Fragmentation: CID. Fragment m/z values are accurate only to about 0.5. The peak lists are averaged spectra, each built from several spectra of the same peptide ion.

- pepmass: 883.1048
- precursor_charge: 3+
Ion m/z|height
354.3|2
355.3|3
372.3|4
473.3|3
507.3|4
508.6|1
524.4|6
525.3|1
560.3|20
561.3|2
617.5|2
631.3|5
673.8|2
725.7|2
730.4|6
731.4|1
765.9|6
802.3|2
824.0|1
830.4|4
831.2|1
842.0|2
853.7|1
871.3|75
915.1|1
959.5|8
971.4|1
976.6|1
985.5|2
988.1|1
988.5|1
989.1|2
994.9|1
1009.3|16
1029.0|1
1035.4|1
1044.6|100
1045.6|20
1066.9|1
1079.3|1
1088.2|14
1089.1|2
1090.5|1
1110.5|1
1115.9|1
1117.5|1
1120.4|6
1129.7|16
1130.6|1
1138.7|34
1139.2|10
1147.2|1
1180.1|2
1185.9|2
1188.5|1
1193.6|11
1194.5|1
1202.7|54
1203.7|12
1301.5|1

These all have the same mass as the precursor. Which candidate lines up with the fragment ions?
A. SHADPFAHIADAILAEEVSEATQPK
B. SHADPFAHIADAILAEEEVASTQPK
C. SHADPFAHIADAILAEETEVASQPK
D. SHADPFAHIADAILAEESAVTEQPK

Candidate B, SHADPFAHIADAILAEEEVASTQPK.

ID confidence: 99%
Assigned peaks:
372.3	y(3)
473.3	y(4)
524.4	b(10)(2+)
560.3	y(5)
561.3	y(5) 13C
631.3	y(6)
765.9	b(15)(2+)
830.4	b(16)(2+)
959.5	b(18)(2+)
1009.3	b(19)(2+)
1044.6	b(20)(2+)
1088.2	b(21)(2+)
1129.7	b(22)-H2O(2+)
1138.7	b(22)(2+)
1193.6	b(23)-H2O(2+)
1202.7	b(23)(2+)